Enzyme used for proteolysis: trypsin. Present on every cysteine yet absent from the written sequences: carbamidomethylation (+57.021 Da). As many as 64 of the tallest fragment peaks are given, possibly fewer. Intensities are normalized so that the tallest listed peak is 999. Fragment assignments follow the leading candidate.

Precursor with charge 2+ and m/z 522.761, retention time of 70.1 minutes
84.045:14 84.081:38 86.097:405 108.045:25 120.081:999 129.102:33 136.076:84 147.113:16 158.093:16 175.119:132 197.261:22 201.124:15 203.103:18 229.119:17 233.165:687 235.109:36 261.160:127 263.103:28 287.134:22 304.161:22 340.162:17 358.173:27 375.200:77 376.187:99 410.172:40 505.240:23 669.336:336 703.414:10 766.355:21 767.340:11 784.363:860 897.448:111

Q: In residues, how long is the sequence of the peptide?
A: 8 residues long.

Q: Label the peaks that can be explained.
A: y1 = 175.119 | y2 = 304.161 | y3 = 375.200 | y5 = 669.336 | y6 = 784.363 | y7 = 897.448 | b2 = 261.160 | b3 = 376.187 | y1-NH3 = 158.093 | y2-NH3 = 287.134 | y6-H2O = 766.355 | y6-NH3 = 767.340 | b3-H2O = 358.173 | b4-H2O = 505.240 | a2 = 233.165 | int(LD-CO) = 201.124 | int(LD) = 229.119 | int(DF-CO) = 235.109 | int(DF) = 263.103 | int(DFF) = 410.172 | imm E-H2O = 84.045 | imm L/I = 86.097 | imm F = 120.081

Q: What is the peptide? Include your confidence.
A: FLDFFAER - 99%

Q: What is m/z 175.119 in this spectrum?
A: Ion y1 is the peak at m/z 175.119: the last residue (R), charge 1+.

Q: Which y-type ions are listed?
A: y1, y2, y3, y5, y6 and y7.

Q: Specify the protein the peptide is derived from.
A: Alanine--tRNA ligase (ALA1, A0A8S8ZG11), residues 157 to 164.

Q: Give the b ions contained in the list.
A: b2 and b3.